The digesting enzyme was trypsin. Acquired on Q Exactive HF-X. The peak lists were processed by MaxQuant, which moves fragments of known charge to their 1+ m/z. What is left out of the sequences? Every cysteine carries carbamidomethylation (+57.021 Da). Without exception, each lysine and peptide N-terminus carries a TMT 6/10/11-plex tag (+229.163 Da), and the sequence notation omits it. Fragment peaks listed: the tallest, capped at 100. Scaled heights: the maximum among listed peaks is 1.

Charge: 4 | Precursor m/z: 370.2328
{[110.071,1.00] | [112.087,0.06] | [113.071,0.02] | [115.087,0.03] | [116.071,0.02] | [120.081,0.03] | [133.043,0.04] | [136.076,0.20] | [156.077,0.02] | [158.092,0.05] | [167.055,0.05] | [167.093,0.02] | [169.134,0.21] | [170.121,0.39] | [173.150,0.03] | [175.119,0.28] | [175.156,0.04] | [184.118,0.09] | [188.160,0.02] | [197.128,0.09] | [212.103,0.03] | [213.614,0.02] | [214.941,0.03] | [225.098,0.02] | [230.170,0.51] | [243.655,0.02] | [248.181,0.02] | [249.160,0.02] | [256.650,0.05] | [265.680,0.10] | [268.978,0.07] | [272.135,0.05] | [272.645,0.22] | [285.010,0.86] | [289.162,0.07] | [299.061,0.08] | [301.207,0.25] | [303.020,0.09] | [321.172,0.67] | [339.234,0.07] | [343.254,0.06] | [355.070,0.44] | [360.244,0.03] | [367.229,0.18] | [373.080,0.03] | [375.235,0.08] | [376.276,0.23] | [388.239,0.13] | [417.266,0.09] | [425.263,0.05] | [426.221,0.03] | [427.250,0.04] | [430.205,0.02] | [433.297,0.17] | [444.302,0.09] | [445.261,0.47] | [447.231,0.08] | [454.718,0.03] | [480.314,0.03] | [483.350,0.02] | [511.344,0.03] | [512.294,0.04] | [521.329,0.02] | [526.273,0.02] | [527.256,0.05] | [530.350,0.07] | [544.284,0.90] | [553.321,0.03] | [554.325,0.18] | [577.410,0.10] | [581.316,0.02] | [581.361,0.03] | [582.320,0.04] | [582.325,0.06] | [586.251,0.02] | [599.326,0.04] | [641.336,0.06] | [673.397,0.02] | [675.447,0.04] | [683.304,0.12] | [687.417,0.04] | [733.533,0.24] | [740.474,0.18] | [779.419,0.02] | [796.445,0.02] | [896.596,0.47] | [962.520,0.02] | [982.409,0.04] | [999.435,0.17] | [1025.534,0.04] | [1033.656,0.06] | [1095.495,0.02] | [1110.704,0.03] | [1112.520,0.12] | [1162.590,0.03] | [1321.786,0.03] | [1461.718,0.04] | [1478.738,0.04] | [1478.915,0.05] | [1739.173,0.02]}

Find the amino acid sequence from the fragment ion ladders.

Charge 4+ and m/z 370.2328 put the neutral mass of the precursor at 1476.902 Da.

y ions, from the C-terminus, starting at water plus a proton (19.018):
y1 376.276: +357.258 = K(+229.16)
y2 733.533: +357.257 = K(+229.16)
y3 896.596: +163.063 = Y
y4 1033.656: +137.060 = H
Interval from the last y ion to the full peptide (MH+): 444.25 = a gap consistent with N + T, or Q + S, after taking off the terminal +229.16

b series, reading in from the N-terminus, initial value a proton (1.007):
b1 301.207: +300.200 = A with the terminal +229.16
b2 388.239: +87.032 = S
b3 445.261: +57.022 = G
b4 582.320: +137.059 = H
Spacing between the final b ion and MH+ minus water: 877.58 = unidentified residues

It matches ASGHYKK, which is 1476.902 Da by calculation.

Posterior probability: 99%
Assignments:
110.07	imm(H)
230.17	whole tag
896.60	y3
445.26	b3
301.21	b1
733.53	y2
376.28	y1
136.08	imm(Y)
554.33	a4
388.24	b2
417.27	a3
1033.66	y4
582.32	b4
427.25	b3-H2O
360.24	a2